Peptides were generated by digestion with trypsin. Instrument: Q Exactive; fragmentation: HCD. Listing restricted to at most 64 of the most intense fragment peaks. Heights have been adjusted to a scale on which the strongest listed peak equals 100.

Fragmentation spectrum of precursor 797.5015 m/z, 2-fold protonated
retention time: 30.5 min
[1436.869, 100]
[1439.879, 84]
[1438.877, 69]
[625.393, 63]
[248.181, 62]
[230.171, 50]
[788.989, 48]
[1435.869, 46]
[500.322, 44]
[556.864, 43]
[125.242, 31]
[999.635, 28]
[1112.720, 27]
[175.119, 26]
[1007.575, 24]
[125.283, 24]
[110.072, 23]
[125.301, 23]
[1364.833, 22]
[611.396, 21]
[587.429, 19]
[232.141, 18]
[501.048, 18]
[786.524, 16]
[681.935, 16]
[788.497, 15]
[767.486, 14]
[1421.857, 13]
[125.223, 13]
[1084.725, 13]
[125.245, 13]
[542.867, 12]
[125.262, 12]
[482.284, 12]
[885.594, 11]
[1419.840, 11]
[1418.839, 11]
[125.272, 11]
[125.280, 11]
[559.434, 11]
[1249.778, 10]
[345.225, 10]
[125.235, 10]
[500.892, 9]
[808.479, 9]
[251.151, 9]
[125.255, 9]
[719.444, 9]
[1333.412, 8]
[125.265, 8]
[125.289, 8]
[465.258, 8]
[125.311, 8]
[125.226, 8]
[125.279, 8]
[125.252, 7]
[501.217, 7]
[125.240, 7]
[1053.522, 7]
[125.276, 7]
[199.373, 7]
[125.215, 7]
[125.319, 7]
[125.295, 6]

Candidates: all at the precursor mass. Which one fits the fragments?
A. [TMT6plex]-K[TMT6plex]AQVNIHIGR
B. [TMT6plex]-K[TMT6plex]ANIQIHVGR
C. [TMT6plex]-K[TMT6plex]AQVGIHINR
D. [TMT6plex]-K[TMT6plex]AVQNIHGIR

Choice A, [TMT6plex]-K[TMT6plex]AQVNIHIGR. Matches (b and y ions) = 16 for A, 6 for B, 6 for C and 12 for D.

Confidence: 99%
Peaks accounted for:
  625.393 b7^2+
  230.171 intact tag
  788.989 precursor-17^2+
  500.322 b5^2+
  556.864 b6^2+
  999.635 b5
  1112.720 b6
  175.119 y1
  1007.575 y9
  110.072 imm. H
  587.429 b1
  232.141 y2
  786.524 b3
  681.935 b8^2+
  788.497 precursor-18^2+
  1084.725 a6
  482.284 y4
  885.594 b4
  559.434 a1
  1249.778 b7
  345.225 y3
  808.479 y7
  465.258 y4-17